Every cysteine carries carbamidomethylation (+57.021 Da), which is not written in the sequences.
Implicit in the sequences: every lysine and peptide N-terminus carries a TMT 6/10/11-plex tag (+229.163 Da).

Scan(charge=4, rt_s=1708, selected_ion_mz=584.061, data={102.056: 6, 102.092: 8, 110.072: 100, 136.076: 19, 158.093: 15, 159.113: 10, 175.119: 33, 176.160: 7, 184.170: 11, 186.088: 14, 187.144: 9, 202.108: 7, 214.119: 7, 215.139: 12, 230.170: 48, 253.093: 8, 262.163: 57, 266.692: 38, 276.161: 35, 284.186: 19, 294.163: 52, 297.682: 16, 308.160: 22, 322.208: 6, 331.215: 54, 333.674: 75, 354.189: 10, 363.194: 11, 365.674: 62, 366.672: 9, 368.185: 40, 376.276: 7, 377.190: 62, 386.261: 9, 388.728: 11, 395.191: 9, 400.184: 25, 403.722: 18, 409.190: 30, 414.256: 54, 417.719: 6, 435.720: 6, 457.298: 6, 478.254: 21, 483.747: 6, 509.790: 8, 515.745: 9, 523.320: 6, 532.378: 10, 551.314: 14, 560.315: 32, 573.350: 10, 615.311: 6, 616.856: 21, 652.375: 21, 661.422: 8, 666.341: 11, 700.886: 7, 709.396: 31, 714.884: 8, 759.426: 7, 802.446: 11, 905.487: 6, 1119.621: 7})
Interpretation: TM(+15.99)HDSVNALTLEDEKR (0.99)
Modified residues: oxidation on M2 | Formula: C92[13C]8H167N25[15N]2O34S | Calculated mass: 2332.2099 Da | Bonds covered: 15 of 15 | Order not shown by the fragments: none
Marked peaks:
E immonium 102.056
H immonium 110.072
y1-17 158.093
y1 175.119
internal-NA 186.088
internal-LT-28 187.144
internal-VN 214.119
internal-LT 215.139
cleaved tag 230.170
internal-HD 253.093
y2^2+ 266.692
b3^2+ 308.160
y3-18^2+ 322.208
b1 331.215
b4^2+ 365.674
y4^2+ 388.728
b5-18^2+ 400.184
b5^2+ 409.190
b2-64 414.256
b2 478.254
y6^2+ 509.790
b7^2+ 515.745
y2 532.378
y7-18^2+ 551.314
y7^2+ 560.315
b3 615.311
y8^2+ 616.856
y9^2+ 652.375
y3 661.422
b4-64 666.341
y10-17^2+ 700.886
y10^2+ 709.396
y4-17 759.426
y12^2+ 802.446
y5 905.487
y7 1119.621

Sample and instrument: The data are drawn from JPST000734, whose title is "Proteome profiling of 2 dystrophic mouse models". The sample was sourced from Mus musculus. Conditions of this sample: strain: C57BL/6 background; material: tibialis anterior muscle; health: mixed: healthy and Duchenne muscular dystrophy models; time: 80 weeks of age; multiplexed genotypes: wild type, mdx, mdx52 (3 mice each); fraction: IEF fraction 70. Protease: trypsin. The spectra come from Q Exactive, and fragmentation was by HCD.